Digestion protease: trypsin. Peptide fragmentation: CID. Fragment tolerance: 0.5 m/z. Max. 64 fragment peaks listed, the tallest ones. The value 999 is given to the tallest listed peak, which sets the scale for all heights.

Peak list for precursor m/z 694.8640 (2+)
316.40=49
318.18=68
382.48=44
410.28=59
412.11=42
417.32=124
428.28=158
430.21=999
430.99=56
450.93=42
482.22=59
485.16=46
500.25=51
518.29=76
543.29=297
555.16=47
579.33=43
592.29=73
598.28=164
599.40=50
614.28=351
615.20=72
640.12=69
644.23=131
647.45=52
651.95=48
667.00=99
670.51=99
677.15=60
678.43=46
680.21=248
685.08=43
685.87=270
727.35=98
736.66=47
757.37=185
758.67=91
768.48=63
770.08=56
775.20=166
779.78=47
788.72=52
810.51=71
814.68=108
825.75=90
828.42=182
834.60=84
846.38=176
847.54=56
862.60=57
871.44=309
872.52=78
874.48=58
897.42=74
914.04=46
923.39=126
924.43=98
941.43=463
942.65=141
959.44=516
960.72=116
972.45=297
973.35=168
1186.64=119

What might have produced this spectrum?
TTDVTGSIALPEGK, probability 0.99

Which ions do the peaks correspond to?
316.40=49 unassigned
318.18=68 b_3
382.48=44 unassigned
410.28=59 unassigned
412.11=42 y_4-H2O
417.32=124 b_4
428.28=158 unassigned
430.21=999 y_4
430.99=56 unassigned
450.93=42 unassigned
482.22=59 unassigned
485.16=46 unassigned
500.25=51 b_5-H2O
518.29=76 b_5
543.29=297 y_5
555.16=47 unassigned
579.33=43 unassigned
592.29=73 unassigned
598.28=164 unassigned
599.40=50 unassigned
614.28=351 y_6
615.20=72 y_6 iso1
640.12=69 unassigned
644.23=131 b_7-H2O
647.45=52 unassigned
651.95=48 unassigned
667.00=99 unassigned
670.51=99 unassigned
677.15=60 unassigned
678.43=46 unassigned
680.21=248 unassigned
685.08=43 unassigned
685.87=270 precursor-H2O++
727.35=98 y_7
736.66=47 unassigned
757.37=185 b_8-H2O
758.67=91 unassigned
768.48=63 unassigned
770.08=56 unassigned
775.20=166 b_8
779.78=47 unassigned
788.72=52 unassigned
810.51=71 unassigned
814.68=108 unassigned
825.75=90 unassigned
828.42=182 b_9-H2O
834.60=84 unassigned
846.38=176 b_9
847.54=56 b_9 iso1
862.60=57 unassigned
871.44=309 y_9
872.52=78 y_9 iso1
874.48=58 unassigned
897.42=74 unassigned
914.04=46 unassigned
923.39=126 unassigned
924.43=98 unassigned
941.43=463 b_10-H2O
942.65=141 unassigned
959.44=516 b_10
960.72=116 unassigned
972.45=297 y_10
973.35=168 y_10 iso1
1186.64=119 y_12

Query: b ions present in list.
b3, b4, b5, b8, b9 and b10.

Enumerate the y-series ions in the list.
y4, y5, y6, y7, y9, y10 and y12.

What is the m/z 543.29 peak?
Peak at m/z 543.29, assigned y_5: the last 5 residues (LPEGK), charge 1+.

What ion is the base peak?
The m/z 430.21 peak is y_4, meaning the last 4 residues (PEGK), charge 1+.